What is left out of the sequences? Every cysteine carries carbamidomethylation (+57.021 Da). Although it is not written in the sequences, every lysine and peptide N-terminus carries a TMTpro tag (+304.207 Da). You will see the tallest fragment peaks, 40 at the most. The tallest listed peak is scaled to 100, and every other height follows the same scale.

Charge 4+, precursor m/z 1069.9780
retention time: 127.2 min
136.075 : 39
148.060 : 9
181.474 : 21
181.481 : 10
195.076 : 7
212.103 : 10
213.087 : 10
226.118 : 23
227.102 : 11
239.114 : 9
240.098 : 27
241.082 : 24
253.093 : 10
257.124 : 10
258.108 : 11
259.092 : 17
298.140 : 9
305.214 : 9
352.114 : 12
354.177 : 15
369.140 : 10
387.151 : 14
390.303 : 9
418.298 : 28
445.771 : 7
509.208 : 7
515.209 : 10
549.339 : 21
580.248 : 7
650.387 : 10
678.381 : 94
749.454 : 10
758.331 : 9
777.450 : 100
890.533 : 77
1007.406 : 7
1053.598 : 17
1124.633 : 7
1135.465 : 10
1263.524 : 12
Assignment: LMEVLYASDEQEGQTEEPEAEEQAHDQQPQQQEE
Confidence in the match: probable, 90%
Alternative assignments: -
Formula: C171[13C]7H271N45[15N]2O73S
Monoisotopic mass: 4275.8835 Da
Explained intensity: 80%
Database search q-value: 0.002
Organism: Mus musculus
Neutral mass: 4275.883 Da
Peptide ends: one end was not made by the enzyme
Interpreted peaks:
imm Y	136.075
y1	148.060
internal QP	226.118
internal EP	227.102
internal EQ-H2O	240.098
internal HD	253.093
internal QQ	257.124
internal EQ	258.108
y2-H2O	259.092
internal PEA	298.140
tag ion	305.214
internal QQP	354.177
y3-H2O	387.151
a1	390.303
b1	418.298
internal HDQQ	509.208
y4-H2O	515.209
b2	549.339
a3	650.387
b3	678.381
a4	749.454
y6	758.331
b4	777.450
b5	890.533
b6	1053.598
b7	1124.633

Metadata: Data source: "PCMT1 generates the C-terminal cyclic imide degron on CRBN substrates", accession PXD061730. Species in the dataset: Homo sapiens and Mus musculus. Sample conditions: run type: fraction series; material: hippocampus; tmt channels: wild type and Crbn knockout mice (4 each); fraction: 10. The digest was prepared with trypsin. MS instrument: Orbitrap Eclipse | fragmentation: HCD.